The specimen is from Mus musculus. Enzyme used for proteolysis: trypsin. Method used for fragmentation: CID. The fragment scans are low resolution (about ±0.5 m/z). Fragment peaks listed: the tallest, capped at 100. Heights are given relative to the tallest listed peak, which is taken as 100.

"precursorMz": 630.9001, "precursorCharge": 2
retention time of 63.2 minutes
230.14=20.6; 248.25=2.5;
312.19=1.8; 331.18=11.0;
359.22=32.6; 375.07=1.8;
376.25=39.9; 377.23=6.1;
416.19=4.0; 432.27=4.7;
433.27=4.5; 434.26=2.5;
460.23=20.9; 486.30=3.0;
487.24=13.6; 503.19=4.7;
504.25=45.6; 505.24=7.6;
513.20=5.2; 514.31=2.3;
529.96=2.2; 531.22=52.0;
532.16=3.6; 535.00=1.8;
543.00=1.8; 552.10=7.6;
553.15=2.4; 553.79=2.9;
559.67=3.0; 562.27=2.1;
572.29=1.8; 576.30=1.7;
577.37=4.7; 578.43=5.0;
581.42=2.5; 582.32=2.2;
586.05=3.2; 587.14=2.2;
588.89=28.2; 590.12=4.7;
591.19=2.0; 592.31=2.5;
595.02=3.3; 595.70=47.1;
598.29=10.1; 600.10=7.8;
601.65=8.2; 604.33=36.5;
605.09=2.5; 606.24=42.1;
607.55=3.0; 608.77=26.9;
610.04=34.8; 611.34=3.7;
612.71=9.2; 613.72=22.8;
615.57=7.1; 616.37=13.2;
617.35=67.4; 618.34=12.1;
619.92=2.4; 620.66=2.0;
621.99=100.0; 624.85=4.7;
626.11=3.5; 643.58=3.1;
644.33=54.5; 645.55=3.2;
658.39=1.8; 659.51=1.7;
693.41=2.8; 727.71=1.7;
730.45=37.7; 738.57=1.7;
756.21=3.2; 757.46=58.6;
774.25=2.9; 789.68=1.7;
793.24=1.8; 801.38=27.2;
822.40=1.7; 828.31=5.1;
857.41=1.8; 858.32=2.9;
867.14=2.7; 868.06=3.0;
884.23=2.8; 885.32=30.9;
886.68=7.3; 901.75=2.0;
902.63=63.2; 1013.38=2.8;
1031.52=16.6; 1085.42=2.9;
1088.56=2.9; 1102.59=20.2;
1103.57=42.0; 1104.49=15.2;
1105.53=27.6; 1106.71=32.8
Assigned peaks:
376.25 → y1 +K[TMT6plex]
504.25 → y2 +Q
617.35 → y3 +L
730.45 → y4 +I
801.38 → y5 +A
902.63 → y6 +T
359.22 → b1 +[TMT6plex]-E
460.23 → b2 +T
531.22 → b3 +A
644.33 → b4 +I
757.46 → b5 +L
486.30 → y2-18
487.24 → y2-17
513.20 → b3-18
331.18 → a1
432.27 → a2
503.19 → a3
616.37 → a4
621.99 → precursor-18^2
377.23 → y1 13C
505.24 → y2 13C
514.31 → b3-18 13C
532.16 → b3 13C
618.34 → y3 13C
Candidate peptides:
1. [TMT6plex]-ETAILQK[TMT6plex] - 99%
Mods: a TMT 6/10/11-plex tag on the N-terminus and a TMT 6/10/11-plex tag on K7 | Elemental formula: C51[13C]8H103N11[15N]2O16 | Intensity explained: 51% | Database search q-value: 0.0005 | Source protein: GRIP and coiled-coil domain-containing protein 2 (Gcc2, Q8CHG3) | Protein positions: 147-153 | Stretches of unproven order: none